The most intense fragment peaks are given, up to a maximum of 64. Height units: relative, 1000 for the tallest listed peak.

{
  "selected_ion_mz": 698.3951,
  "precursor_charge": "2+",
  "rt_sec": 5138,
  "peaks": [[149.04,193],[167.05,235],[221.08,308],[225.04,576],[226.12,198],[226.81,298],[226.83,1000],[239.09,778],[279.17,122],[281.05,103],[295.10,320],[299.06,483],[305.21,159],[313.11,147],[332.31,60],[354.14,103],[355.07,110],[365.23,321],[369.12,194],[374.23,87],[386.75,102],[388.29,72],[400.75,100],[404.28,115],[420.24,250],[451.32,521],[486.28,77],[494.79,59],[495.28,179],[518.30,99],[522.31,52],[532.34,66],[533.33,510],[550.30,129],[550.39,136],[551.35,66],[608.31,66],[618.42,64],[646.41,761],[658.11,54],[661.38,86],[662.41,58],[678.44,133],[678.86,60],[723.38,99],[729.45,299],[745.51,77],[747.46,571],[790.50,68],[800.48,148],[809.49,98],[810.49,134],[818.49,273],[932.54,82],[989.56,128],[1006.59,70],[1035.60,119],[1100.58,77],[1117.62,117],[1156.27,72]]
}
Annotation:
| m/z | ion |
|---|---|
| 646.41 | b3 |
| 747.46 | b4 |
| 533.33 | b2 |
| 729.45 | b4-H2O |
| 818.49 | b5 |
| 420.24 | b1 |
| 305.21 | tag ion |
| 800.48 | b5-H2O |
| 989.56 | b7 |
| 279.17 | y2 |
| 1117.62 | b8 |
| 932.54 | b6 |
| 1100.58 | b8-NH3 |
| 790.50 | a5 |
| 618.42 | a3 |
Best match: [TMTpro]-DLLTANGQIF 99%
Calculated mass: 1394.7730 Da | Error: +1.9 ppm | Bond coverage: 8 of 9 | Protein match: Malate dehydrogenase (mdh, P61973) | Organism: Bdellovibrio bacteriovorus | Measured neutral mass: 1394.776 Da | Order not fixed by the main ion series: I9-F10

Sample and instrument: Enzyme: trypsin. Instrument = Orbitrap Fusion Lumos.